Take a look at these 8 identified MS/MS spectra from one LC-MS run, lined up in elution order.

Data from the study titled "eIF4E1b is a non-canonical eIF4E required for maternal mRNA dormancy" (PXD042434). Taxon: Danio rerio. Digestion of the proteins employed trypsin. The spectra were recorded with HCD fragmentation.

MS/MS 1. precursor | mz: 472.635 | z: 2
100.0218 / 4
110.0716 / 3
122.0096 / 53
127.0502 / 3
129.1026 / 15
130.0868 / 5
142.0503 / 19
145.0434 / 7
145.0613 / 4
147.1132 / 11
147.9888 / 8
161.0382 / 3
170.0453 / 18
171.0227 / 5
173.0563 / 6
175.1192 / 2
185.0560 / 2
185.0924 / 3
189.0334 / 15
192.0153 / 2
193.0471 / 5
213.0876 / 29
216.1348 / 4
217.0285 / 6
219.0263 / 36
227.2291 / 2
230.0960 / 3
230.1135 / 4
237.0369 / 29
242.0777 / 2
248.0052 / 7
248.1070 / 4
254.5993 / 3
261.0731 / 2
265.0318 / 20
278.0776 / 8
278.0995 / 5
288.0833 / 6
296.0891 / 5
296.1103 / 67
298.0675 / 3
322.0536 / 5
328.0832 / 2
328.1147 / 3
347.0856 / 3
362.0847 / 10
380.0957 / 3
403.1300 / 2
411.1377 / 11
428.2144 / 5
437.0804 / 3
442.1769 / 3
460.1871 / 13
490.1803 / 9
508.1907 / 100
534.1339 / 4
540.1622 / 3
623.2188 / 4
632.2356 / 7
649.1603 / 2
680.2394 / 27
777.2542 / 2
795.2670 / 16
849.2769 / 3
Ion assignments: 147.1132: y1 +K; 296.1103: y2 +C[+45.9877]; 411.1377: y3 +D; 508.1907: y4 +P; 254.5993: y4 2+; 623.2188: y5 +D; 680.2394: y6 +G; 795.2670: y7 +D; 265.0318: b2 +C[+45.9877]D; 322.0536: b3 +G; 437.0804: b4 +D; 534.1339: b5 +P; 649.1603: b6 +D; 129.1026: y1-H2O; 130.0868: y1-NH3; 278.0995: y2-H2O; 490.1803: y4-H2O; 777.2542: y7-H2O; 122.0096: a1; 237.0369: a2; 145.0613: internal DG-CO; 173.0563: internal DG; 185.0924: internal DP-CO; 213.0876: internal DP; 288.0833: internal DGD; 328.1147: internal DPD; 362.0847: internal PDC[+45.9877]
Best candidate: C[+45.9877]DGDPDC[+45.9877]K - probable, 90%
Measured neutral mass: 943.255 Da

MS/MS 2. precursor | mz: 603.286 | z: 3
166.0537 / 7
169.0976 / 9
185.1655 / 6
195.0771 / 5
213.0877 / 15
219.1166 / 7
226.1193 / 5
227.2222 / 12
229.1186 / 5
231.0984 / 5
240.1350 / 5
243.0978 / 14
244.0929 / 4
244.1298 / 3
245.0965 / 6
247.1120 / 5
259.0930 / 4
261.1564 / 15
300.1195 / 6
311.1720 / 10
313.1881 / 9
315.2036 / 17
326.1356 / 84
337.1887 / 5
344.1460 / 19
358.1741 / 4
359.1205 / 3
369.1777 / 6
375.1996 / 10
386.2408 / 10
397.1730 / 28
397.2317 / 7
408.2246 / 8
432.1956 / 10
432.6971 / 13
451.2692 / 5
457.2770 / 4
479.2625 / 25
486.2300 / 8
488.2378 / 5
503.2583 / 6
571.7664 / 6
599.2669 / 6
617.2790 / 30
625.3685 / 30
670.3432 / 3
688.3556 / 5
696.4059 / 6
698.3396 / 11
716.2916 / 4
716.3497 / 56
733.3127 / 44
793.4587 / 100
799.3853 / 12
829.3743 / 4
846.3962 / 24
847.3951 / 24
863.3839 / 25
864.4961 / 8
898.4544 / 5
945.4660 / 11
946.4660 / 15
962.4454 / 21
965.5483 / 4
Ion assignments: 261.1564: y2 +NK; 375.1996: y3 +N; 503.2583: y4 +Q; 733.3127: y6 +DD; 846.3962: y7 +L; 945.4660: y8 +V; 488.2378: b4; 617.2790: b5 +E; 716.3497: b6 +V; 863.3839: b7 +M[Oxidation]; 432.1956: b7 2+; 962.4454: b8 +V; 244.1298: y2-NH3; 358.1741: y3-NH3; 486.2300: y4-NH3; 716.2916: y6-NH3; 829.3743: y7-NH3; 599.2669: b5-H2O; 698.3396: b6-H2O; 799.3853: b7-CH4SO; 898.4544: b8-CH4SO; 688.3556: a6; 344.1460: internal LDD; 359.1205: internal DDQ; 847.3951: y7 isotope
Best candidate: KTEEEVM[Oxidation]VLDDQNNK - confident, 99%
Elemental formula: C73H122N20O31S
Protein match: Myosin-9 isoform X1 (myh9b, A0AC58J082)
Measured neutral mass: 1806.836 Da

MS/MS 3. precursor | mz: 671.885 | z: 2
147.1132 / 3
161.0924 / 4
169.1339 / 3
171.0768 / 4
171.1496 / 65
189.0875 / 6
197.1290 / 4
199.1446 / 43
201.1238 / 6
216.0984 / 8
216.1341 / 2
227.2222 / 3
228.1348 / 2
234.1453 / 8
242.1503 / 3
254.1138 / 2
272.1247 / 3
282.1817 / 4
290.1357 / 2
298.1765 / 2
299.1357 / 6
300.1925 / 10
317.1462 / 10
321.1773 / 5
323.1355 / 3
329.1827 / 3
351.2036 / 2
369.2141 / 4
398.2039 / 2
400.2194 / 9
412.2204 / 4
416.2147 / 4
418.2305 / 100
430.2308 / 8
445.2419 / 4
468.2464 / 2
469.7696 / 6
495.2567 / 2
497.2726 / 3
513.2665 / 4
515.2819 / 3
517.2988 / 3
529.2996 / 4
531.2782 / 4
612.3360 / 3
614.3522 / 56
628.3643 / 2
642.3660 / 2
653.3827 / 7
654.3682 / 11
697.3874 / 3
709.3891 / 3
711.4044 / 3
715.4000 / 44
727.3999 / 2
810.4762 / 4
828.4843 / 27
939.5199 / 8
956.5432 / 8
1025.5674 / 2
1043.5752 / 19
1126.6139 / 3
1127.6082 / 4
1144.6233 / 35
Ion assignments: 147.1132: y1 +K; 234.1453: y2 +S; 321.1773: y3 +S; 418.2305: y4 +P; 517.2988: y5 +V; 614.3522: y6 +P; 715.4000: y7 +T; 828.4843: y8 +L; 956.5432: y9 +Q; 1043.5752: y10 +S; 1144.6233: y11 +T; 199.1446: b2 +VV; 300.1925: b3 +T; 515.2819: b5 +SQ; 628.3643: b6 +L; 216.1341: y2-H2O; 400.2194: y4-H2O; 697.3874: y7-H2O; 810.4762: y8-H2O; 939.5199: y9-NH3; 469.7696: y9-H2O 2+; 1025.5674: y10-H2O; 1126.6139: y11-H2O; 282.1817: b3-H2O; 369.2141: b4-H2O; 497.2726: b5-H2O; 711.4044: b7-H2O; 171.1496: a2; 161.0924: internal TS-CO; 169.1339: internal PV-CO; 171.0768: internal TS-H2O; 189.0875: internal TS; 197.1290: internal PV; 201.1238: internal VT; 216.0984: internal SQ; 242.1503: internal QL; 254.1138: internal PSS-H2O; 272.1247: internal PSS; 298.1765: internal TPV; 299.1357: internal TSQ-H2O; 317.1462: internal TSQ; 329.1827: internal SQL; 416.2147: internal VTSQ; 430.2308: internal TSQL; 468.2464: internal PVPSS; 1127.6082: y11-H2O isotope
Best candidate: VVTSQLTPVPSSK - confident, 99%
Elemental formula: C59H103N15O20
Measured neutral mass: 1341.755 Da

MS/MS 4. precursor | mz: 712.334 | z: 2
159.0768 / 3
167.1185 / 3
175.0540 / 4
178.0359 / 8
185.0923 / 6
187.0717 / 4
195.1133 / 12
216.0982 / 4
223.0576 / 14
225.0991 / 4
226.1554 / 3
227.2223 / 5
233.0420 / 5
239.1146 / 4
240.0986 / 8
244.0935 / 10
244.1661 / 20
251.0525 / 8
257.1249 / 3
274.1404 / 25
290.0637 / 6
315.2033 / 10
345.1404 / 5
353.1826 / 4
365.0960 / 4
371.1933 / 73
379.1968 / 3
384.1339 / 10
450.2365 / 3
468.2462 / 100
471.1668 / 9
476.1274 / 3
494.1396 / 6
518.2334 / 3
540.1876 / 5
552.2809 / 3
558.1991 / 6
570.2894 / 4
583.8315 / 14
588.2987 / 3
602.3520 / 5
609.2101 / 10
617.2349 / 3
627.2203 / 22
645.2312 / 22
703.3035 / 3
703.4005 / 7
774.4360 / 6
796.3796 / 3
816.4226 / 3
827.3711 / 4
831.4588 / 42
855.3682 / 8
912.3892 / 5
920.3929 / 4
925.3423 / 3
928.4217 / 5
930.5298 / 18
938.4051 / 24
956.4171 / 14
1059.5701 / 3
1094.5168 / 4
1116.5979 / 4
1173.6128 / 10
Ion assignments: 244.1661: y2 +PK; 315.2033: y3 +A; 602.3520: y6 +SSL; 703.4005: y7 +T; 774.4360: y8 +A; 831.4588: y9 +G; 930.5298: y10 +V; 1059.5701: y11 +E; 1116.5979: y12 +G; 1173.6128: y13 +G; 251.0525: b2 +C[+45.9877]T; 365.0960: b4 +GG; 494.1396: b5 +E; 226.1554: y2-H2O; 233.0420: b2-H2O; 290.0637: b3-H2O; 476.1274: b5-H2O; 223.0576: a2; 216.0982: internal TGG; 244.0935: internal GGE; 345.1404: internal TGGE
Best candidate: C[+45.9877]TGGEVGATSSLAPK - probable, 90%
Protein match: Large ribosomal subunit protein uL11 (rpl12, Q7ZUG1)
Measured neutral mass: 1422.653 Da

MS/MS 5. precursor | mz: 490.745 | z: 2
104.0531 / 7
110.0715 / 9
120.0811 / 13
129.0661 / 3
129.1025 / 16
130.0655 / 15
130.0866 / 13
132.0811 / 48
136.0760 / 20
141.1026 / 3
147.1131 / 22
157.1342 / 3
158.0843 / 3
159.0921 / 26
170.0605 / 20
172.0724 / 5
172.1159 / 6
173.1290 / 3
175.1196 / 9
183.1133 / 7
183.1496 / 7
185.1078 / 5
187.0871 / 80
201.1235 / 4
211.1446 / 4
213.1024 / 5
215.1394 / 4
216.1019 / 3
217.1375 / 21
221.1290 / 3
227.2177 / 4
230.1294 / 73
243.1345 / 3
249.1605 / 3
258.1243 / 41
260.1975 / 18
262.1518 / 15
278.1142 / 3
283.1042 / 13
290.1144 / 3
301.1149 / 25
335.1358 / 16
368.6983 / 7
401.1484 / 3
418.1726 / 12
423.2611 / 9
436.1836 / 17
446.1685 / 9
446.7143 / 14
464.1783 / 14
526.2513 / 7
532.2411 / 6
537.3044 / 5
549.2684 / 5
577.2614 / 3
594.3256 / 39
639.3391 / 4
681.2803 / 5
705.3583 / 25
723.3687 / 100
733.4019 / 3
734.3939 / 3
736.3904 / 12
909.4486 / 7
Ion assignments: 147.1131: y1 +K; 260.1975: y2 +L; 423.2611: y3 +Y; 537.3044: y4 +N; 594.3256: y5 +G; 723.3687: y6 +E; 909.4486: y7 +W; 258.1243: b2 +AW; 129.1025: y1-H2O; 130.0866: y1-NH3; 705.3583: y6-H2O; 446.7143: y7-NH3 2+; 230.1294: a2; 172.0724: internal GN; 278.1142: internal NY; 283.1042: internal EGN-H2O; 301.1149: internal EGN; 335.1358: internal GNY; 464.1783: internal EGNY; 136.0760: imm(Y); 159.0921: imm(W)
Best candidate: AWEGNYLK - confident, 99%
Elemental formula: C46H65N11O13
Protein match: Unconventional myosin-Id (myo1d, E7F9L8)
Measured neutral mass: 979.475 Da

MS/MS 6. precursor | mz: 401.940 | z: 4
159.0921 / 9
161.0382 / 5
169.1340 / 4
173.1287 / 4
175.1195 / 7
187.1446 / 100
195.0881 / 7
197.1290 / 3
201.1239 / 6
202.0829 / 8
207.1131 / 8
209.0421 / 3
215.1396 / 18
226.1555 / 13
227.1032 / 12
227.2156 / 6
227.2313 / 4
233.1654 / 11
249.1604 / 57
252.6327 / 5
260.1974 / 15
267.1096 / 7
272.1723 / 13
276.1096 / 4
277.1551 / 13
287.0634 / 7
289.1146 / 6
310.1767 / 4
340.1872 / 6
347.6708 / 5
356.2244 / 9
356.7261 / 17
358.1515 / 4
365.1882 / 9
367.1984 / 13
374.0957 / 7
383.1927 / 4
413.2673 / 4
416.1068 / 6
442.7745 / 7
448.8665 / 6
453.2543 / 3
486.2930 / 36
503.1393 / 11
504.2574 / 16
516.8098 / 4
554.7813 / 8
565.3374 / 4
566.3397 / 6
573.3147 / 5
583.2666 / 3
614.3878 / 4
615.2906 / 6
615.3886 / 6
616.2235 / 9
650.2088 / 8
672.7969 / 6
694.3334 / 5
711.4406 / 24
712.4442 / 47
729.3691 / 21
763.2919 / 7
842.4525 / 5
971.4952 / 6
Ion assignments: 310.1767: y2 +YK; 367.1984: y3 +G; 504.2574: y4 +H; 252.6327: y4 2+; 729.3691: y6 +PQ; 365.1882: y6 2+; 842.4525: y7 +L; 971.4952: y8 +E; 554.7813: y9 2+ +H; 672.7969: y11 2+ +SC[+45.9877]; 448.8665: y11 3+; 763.2919: b6; 615.2906: y5-NH3; 233.1654: a2
Best candidate: LFSC[+45.9877]HELPQHGYK - probable, 90%
Protein match: Uncharacterized protein LOC100124621 precursor (zgc:171977, F1R3X6)
Measured neutral mass: 1603.731 Da

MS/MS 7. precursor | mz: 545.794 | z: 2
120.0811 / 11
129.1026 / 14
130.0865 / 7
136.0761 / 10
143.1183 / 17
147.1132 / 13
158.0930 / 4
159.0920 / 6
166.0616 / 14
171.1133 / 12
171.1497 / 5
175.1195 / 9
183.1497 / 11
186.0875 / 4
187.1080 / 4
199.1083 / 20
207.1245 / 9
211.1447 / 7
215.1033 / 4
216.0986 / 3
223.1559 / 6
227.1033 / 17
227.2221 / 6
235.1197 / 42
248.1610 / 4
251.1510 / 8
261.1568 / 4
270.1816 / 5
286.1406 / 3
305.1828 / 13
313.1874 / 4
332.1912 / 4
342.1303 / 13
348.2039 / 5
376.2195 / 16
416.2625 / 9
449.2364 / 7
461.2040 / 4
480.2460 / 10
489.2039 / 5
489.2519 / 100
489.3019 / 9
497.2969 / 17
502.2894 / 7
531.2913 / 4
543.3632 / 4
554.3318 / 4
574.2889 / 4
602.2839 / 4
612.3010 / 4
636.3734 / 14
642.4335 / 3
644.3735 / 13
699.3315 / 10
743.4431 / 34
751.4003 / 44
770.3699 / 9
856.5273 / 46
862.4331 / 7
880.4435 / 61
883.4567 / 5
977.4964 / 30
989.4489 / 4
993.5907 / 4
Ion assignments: 147.1132: y1 +K; 248.1610: y2 +T; 305.1828: y3 +G; 376.2195: y4 +A; 489.3019: y5 +L; 636.3734: y6 +F; 751.4003: y7 +D; 880.4435: y8 +E; 977.4964: y9 +P; 489.2519: y9 2+; 211.1447: b2 +LP; 602.2839: b5 +EDF; 129.1026: y1-H2O; 130.0865: y1-NH3; 862.4331: y8-H2O; 480.2460: y9-H2O 2+; 183.1497: a2; 574.2889: a5; 199.1083: internal PE-CO; 227.1033: internal PE; 342.1303: internal PED; 120.0811: imm(F)
Best candidate: LPEDFLAGTK - confident, 99%
Elemental formula: C50H79N11O16
Protein match: Aromatic-L-amino-acid decarboxylase (ddc, Q7SZR0)
Measured neutral mass: 1089.573 Da

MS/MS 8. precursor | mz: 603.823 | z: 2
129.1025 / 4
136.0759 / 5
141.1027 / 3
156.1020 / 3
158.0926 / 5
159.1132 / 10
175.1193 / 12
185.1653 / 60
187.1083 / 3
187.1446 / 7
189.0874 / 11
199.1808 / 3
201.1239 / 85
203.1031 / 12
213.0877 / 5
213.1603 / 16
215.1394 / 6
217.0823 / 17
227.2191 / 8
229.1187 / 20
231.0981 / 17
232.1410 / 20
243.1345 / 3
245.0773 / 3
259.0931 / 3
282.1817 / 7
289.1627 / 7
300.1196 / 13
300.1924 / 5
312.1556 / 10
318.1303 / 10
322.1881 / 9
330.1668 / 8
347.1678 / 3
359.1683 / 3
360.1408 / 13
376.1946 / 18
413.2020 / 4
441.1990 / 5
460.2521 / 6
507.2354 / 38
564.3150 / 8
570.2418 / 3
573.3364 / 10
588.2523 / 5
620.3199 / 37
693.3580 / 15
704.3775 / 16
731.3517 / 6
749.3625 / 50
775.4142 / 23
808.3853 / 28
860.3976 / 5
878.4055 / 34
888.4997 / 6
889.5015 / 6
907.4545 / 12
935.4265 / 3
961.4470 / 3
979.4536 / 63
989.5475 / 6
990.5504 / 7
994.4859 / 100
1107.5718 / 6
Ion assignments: 175.1193: y1 +R; 322.1881: y2 +F; 564.3150: y4 +LE; 693.3580: y5 +E; 808.3853: y6 +D; 907.4545: y7 +V; 994.4859: y8 +S; 1107.5718: y9 +I; 213.1603: b2 +VI; 300.1924: b3 +S; 158.0926: y1-NH3; 282.1817: b3-H2O; 185.1653: a2
Best candidate: VISVDELEFR - confident, 99%
Elemental formula: C54H87N13O18
Protein match: Eukaryotic translation initiation factor 4E transporter isoform X1 (eif4enif1, A0AC58JRD3)
Measured neutral mass: 1205.631 Da
Probable second peptide in the scan: DITEEIMSGGR (2+, m/z 604.29): 229.1187: b2; 232.1410: y2; 289.1627: y3; 330.1668: b3; 376.1946: y4; 507.2354: y5; 588.2523: b5; 620.3199: y6; 749.3625: y7; 878.4055: y8; 979.4536: y9